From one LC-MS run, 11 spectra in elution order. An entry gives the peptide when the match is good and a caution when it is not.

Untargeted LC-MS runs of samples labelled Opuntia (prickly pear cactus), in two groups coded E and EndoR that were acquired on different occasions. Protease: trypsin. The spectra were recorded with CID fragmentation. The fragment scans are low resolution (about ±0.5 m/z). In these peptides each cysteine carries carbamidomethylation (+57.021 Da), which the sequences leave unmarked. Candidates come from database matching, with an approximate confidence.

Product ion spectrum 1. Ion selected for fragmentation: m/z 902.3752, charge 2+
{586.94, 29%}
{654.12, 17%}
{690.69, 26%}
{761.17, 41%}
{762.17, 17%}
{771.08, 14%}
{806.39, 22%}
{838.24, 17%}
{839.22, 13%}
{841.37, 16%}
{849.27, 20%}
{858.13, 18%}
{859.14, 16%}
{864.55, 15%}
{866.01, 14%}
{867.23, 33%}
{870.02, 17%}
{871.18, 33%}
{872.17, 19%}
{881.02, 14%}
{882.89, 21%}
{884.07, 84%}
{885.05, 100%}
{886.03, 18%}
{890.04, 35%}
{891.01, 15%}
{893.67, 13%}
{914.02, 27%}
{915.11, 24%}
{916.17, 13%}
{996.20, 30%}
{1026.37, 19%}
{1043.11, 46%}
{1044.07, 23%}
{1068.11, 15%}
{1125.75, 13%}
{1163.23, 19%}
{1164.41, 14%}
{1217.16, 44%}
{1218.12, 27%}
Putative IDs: {"EEAEQPTEEPAAEEASS": "60%"}
Peak labels: y8 (761.17); y9 (890.04); y12 (1217.16); b5 (586.94); b8 (914.02); b9 (1043.11); y8 isotope (762.17); y9 isotope (891.01); b9 isotope (1044.07); y12 isotope (1218.12)

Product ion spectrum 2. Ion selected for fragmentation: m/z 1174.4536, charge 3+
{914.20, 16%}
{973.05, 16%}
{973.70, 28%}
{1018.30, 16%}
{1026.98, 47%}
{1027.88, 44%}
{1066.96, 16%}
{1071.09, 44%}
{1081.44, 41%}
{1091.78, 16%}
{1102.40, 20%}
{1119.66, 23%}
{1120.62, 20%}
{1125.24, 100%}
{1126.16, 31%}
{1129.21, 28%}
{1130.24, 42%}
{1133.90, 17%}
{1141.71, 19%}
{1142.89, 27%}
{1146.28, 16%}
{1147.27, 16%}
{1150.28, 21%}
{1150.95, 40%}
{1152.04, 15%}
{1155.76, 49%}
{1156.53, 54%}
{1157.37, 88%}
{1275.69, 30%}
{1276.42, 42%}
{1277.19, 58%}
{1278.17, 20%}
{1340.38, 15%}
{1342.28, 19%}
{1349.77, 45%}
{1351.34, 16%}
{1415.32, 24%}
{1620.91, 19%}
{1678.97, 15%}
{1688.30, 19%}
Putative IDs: {"SPEESSDSSSSIGESSENEEEEEEDDAVSCQR picked at isotope +1": "60%"}
Peak labels: b22++ (1157.37); b24-H2O++ (1277.19)

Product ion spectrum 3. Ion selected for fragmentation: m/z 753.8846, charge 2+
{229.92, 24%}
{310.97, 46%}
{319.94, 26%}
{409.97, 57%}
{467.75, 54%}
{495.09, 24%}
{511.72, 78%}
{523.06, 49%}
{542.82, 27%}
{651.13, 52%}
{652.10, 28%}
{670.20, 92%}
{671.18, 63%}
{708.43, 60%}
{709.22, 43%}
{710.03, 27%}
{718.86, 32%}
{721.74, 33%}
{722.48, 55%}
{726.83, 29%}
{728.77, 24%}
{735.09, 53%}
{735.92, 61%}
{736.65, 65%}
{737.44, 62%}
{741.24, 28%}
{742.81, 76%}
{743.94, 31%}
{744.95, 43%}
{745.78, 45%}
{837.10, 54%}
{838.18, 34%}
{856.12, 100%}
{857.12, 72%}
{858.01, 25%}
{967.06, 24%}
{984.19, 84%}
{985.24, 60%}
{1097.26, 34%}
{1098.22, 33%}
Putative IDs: {"YM(+15.99)VIQGEPN(+0.98)AVIR": "90%"}
Peak labels: y6 (670.20); y8 (856.12); y9 (984.19); y10 (1097.26); b2 (310.97); b3 (409.97); b4 (523.06); b5 (651.13); b7 (837.10); a4 (495.09); parent-H2O++ (744.95); b5 isotope (652.10); b7 isotope (838.18); y9 isotope (985.24)

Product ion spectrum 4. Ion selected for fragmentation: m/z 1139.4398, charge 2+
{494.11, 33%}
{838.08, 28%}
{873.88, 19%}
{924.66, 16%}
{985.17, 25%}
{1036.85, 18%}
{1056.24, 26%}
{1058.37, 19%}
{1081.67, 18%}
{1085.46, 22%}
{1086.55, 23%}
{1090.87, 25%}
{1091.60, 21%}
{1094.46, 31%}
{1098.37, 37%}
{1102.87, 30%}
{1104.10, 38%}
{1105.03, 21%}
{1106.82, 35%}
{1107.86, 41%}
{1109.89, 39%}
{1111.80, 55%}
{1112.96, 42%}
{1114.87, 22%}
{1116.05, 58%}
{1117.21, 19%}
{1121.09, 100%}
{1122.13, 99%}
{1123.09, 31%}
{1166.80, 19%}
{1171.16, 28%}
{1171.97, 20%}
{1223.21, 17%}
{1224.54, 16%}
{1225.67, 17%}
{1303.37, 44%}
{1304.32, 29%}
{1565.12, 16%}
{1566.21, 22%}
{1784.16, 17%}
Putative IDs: {"YGEM(+15.99)SQACYDAFDNDPYSK picked at isotope +1": "35%"}
Peak labels: y4 (494.11); y7 (838.08); y8 (985.17); y9 (1056.24); y10 (1171.16); y10 isotope (1171.97)

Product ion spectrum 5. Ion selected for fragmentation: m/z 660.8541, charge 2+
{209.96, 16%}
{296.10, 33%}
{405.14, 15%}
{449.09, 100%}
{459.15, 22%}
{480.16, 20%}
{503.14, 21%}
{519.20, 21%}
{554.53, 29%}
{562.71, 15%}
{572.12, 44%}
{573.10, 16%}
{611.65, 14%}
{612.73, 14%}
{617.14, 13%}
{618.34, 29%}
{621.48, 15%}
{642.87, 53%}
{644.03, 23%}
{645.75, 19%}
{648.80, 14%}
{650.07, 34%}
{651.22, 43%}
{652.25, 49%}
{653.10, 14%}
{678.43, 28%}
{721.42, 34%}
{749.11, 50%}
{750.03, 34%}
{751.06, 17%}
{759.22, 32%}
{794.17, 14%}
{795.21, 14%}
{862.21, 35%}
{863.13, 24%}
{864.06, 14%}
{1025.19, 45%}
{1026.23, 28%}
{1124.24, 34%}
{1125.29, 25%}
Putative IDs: {"PVVYLVNMTER": "99%"}
Peak labels: y3 (405.14); y5 (650.07); y6 (749.11); y7 (862.21); y8 (1025.19); y9 (1124.24); y9++ (562.71); b3 (296.10); b4 (459.15); b5 (572.12); b5 isotope (573.10); y7 isotope (863.13); y8 isotope (1026.23); y9 isotope (1125.29)

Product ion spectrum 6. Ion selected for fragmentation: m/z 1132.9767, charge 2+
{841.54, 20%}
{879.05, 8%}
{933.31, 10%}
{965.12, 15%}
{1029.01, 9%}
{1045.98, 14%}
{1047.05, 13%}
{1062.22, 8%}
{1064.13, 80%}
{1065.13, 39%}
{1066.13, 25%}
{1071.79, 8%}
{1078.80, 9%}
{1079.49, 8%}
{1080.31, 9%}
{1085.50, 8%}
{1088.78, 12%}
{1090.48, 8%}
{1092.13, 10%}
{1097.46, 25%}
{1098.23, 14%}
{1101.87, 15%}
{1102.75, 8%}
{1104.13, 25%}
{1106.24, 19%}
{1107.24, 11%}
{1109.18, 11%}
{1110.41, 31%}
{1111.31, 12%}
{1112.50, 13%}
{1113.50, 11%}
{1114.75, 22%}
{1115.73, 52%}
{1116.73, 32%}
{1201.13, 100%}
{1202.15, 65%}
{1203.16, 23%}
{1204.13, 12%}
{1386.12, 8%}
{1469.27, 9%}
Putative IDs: {"DFDIEGCQVPGPASCN(+0.98)SEPGK": "50%"}
Peak labels: y8 (879.05); y11 (1104.13); y12 (1201.13); b8 (965.12); b9 (1064.13); b9 isotope (1065.13); y12 isotope (1202.15)

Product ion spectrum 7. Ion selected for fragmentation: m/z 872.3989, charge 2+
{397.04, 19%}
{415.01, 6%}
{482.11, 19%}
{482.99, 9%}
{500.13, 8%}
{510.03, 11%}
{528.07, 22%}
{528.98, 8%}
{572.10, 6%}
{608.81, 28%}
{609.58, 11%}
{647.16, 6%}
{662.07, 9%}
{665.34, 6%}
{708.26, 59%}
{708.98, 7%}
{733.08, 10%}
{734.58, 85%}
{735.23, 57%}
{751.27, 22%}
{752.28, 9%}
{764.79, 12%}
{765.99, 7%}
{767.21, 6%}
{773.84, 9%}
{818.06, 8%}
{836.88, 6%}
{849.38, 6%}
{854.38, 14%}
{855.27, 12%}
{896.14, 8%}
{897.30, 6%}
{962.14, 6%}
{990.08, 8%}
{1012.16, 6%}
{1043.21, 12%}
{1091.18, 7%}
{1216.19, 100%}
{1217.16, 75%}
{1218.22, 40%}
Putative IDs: {"EIN(+0.98)GIPETADMFYSR": "95%"}
Peak labels: y4 (572.10); y6 (818.06); y8 (990.08); y10 (1216.19); y10++ (608.81); y11++ (665.34); y13++ (751.27); b4 (415.01); b5 (528.07); b4-H2O (397.04); b5-H2O (510.03); a5 (500.13); b5 isotope (528.98); y10 isotope (1217.16)

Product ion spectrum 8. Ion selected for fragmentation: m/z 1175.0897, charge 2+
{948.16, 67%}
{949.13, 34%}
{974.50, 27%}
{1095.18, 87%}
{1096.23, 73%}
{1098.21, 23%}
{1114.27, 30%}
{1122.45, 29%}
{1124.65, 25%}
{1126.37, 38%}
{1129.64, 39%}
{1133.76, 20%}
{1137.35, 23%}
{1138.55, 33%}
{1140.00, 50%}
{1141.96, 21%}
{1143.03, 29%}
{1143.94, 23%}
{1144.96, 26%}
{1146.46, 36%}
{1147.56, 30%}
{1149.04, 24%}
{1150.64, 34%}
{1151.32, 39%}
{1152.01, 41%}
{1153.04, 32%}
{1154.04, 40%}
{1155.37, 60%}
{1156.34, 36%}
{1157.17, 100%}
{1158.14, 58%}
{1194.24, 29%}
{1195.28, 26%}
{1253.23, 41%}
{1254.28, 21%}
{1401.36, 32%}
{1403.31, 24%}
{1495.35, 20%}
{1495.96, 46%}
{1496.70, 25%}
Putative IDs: {"NLNIVEDDQIVFPEEAVFEK picked at isotope +1": "30%", "VQNVIEDDQIVFPEEAVFEK picked at isotope +1": "10%"}
Peak labels (first sequence): y8 (948.16); y9 (1095.18); y10 (1194.24); b11 (1253.23); b10-NH3 (1137.35); y8 isotope (949.13); y9 isotope (1096.23); y10 isotope (1195.28); b11 isotope (1254.28)

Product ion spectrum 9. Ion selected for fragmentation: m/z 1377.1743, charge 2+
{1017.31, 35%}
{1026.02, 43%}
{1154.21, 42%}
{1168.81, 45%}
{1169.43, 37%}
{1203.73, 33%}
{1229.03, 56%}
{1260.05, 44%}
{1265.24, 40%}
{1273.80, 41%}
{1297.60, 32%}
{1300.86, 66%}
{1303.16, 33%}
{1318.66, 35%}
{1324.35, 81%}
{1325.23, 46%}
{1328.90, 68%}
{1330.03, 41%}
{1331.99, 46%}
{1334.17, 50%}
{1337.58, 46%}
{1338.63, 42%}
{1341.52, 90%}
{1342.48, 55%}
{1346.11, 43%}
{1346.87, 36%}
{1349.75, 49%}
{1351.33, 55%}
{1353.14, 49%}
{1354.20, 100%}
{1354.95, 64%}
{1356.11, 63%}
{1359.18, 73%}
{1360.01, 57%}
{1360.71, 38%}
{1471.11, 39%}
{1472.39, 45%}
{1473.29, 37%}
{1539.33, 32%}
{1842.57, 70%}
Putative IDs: {"SAFNSIYNNTGIFGIQATTGSDFVTK": "45%", "SM(+15.99)NSFLAHLAKSAPQGGEHDELRGGK": "10%"}
Peak labels (first sequence): y10 (1026.02); y11 (1154.21); y13 (1324.35); b11 (1169.43); y13 isotope (1325.23)

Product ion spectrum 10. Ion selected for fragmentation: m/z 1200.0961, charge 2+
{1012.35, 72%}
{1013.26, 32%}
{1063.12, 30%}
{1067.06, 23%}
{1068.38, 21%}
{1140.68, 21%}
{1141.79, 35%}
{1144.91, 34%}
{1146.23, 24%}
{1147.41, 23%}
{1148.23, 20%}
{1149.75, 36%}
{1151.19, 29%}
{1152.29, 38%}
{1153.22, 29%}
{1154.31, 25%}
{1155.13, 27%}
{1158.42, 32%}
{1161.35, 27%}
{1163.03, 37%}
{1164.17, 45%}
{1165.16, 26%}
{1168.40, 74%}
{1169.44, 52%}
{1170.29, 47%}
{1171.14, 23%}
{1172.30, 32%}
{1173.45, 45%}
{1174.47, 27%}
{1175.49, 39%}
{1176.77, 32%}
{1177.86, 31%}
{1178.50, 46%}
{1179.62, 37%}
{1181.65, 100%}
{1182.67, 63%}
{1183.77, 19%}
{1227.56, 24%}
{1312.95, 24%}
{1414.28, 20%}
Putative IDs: {"CLTPLSALEGECGFLAANLYAK picked at isotope +1": "35%"}
Peak labels: y11 (1227.56); y20++ (1063.12)

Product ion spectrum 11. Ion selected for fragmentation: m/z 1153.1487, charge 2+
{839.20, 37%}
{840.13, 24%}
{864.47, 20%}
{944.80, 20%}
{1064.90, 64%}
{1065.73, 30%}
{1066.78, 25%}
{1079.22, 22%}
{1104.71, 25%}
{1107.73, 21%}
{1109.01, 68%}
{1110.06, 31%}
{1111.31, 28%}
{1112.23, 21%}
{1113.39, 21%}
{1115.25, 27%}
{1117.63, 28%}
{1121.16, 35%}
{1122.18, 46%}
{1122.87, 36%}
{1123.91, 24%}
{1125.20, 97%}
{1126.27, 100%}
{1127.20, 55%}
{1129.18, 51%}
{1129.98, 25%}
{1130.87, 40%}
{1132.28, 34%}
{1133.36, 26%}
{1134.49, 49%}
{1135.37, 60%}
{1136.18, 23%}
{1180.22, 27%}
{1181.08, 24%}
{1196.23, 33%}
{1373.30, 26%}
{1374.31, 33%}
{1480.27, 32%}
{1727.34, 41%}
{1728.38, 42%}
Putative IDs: unassigned